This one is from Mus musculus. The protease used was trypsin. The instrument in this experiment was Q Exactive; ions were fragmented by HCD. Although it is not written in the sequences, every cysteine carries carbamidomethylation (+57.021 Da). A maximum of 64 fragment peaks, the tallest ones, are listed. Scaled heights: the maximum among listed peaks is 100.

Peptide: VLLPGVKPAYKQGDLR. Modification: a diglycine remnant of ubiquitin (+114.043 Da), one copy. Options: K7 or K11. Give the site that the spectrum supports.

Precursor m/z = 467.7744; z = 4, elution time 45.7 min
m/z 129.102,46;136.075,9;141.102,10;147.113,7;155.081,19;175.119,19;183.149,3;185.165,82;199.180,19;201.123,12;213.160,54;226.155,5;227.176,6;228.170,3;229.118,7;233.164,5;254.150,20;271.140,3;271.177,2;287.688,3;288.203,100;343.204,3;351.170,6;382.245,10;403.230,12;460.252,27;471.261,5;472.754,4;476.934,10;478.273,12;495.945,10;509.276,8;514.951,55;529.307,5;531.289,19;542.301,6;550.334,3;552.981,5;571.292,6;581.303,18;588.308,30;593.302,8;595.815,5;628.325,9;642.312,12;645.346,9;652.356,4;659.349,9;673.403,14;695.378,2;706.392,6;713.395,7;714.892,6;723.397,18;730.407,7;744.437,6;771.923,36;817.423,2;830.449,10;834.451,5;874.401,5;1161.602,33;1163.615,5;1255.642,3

Take y9²⁺ at 581.303, y6 at 830.449 and y9 at 1161.602: this evidence fits K11 and not K7. The modification is placed on K11, which gives VLLPGVKPAYK(gg)QGDLR.

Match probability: 99%
Assignments: y1 at 175.12; y2 at 288.20; y3 at 403.23; y4 at 460.25; y5 at 588.31; y6 at 830.45; y9 at 1161.60; y9²⁺ at 581.30; y10²⁺ at 645.35; y12²⁺ at 723.40; y13²⁺ at 771.92; y13³⁺ at 514.95; b2 at 213.16; y2-NH3 at 271.18; a2 at 185.17; PG internal at 155.08; LL-CO internal at 199.18; DL-CO internal at 201.12; KP internal at 226.16; LL internal at 227.18; VK internal at 228.17; DL internal at 229.12; PGV internal at 254.15; PGVK internal at 382.25; PGVKPA internal at 550.33; imm. Y at 136.08